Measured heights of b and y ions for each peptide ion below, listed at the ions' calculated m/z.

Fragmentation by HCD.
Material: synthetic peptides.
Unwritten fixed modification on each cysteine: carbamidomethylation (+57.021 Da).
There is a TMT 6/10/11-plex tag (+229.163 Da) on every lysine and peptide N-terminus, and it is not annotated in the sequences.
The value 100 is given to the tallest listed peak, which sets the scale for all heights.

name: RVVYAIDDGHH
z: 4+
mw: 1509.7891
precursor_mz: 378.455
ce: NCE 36
Mz: [147.071,156.077,175.582,193.639,233.096,243.174,292.708,293.136,350.157,374.239,386.271,409.758,465.184,466.300,485.340,523.813,580.211,581.327,584.408,747.471,818.509]
intensity: [6,69,8,13,4,8,43,4,11,100,9,92,11,6,2,11,13,2,10,19,10]
assignment: ["y2++","y1","y3++","b1++","y4++","b2++","b3++","y2","y3","b4++","b1","b5++","y4","b6++","b2","b7++","y5","b8++","b3","b4","b5"]

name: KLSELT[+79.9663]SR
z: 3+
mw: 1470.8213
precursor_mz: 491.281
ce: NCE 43
Mz: [175.119,262.151,294.218,350.760,394.276,458.797,515.339,587.428,916.587]
intensity: [100,37,31,16,29,98,17,3,3]
assignment: ["y1","y2","b1++","b2++","b3++","b4++","b5++","b1","b4"]

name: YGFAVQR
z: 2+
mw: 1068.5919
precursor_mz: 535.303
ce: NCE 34
Mz: [175.119,303.178,393.234,402.246,450.255,473.283,597.323,620.352,668.361,677.373,767.429,895.488]
intensity: [100,8,25,3,13,6,35,6,99,36,59,25]
assignment: ["y1","y2","b1","y3","b2","y4","b3","y5","b4","y6","b5","b6"]

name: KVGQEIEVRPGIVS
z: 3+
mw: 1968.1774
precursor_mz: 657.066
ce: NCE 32
Mz: [436.292,500.813,557.355,621.877,628.378,727.446]
intensity: [20,60,20,100,60,40]
assignment: ["b4++","b5++","b6++","b7++","y6","y7"]

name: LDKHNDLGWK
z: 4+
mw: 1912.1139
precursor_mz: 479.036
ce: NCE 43
Mz: [318.204,343.254,356.219,376.276,394.561,408.273,451.263,458.281,476.803,533.824,562.355,591.338,619.377,676.390,732.461,847.488]
intensity: [14,10,21,78,39,100,2,51,44,9,19,33,44,3,6,3]
assignment: ["b4+++","b1","b5+++","y1","b6+++","b3++","b8+++","b2","b4++","b5++","y2","b6++","y3","b8++","y4","y5"]

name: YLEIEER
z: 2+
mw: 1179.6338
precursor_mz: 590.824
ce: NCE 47
Mz: [175.119,304.162,393.234,433.204,506.318,546.288,635.360,675.331,748.444,788.415,877.487]
intensity: [100,49,59,6,42,18,83,4,8,6,3]
assignment: ["y1","y2","b1","y3","b2","y4","b3","y5","b4","y6","b5"]

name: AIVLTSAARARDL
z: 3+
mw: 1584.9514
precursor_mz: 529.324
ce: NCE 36
Mz: [132.102,301.207,386.725,414.291,474.267,480.765,513.360,556.853,586.841,592.372,626.444,643.383,727.492,859.474]
intensity: [5,16,4,41,13,5,100,6,16,6,44,8,6,5]
assignment: ["y1","b1","y7++","b2","y4","y9++","b3","b9++","y11++","b10++","b4","y12++","b5","y8"]

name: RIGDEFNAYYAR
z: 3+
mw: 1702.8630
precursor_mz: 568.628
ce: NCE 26
Mz: [175.119,336.206,400.727,409.219,474.261,566.801,572.283,643.320,648.333,671.404,729.864,757.363,765.383,904.431,1033.474]
intensity: [20,100,21,10,8,22,13,8,22,4,23,15,24,12,37]
assignment: ["y1","b4++","b5++","y3","b6++","b8++","y4","y5","b9++","b4","b10++","y6","b11++","y7","y8"]

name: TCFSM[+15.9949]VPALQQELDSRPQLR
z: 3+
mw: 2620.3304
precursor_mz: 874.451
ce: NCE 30
Mz: [175.119,331.218,378.727,491.249,492.783,513.314,638.317,725.349,756.448,825.950,872.384,971.453,1139.543]
intensity: [19,10,100,5,10,19,10,5,10,14,10,14,5]
assignment: ["y1","b1","y6++","b2","y8++","y4","b3","b4","y6","y14++","b5","b6","b8"]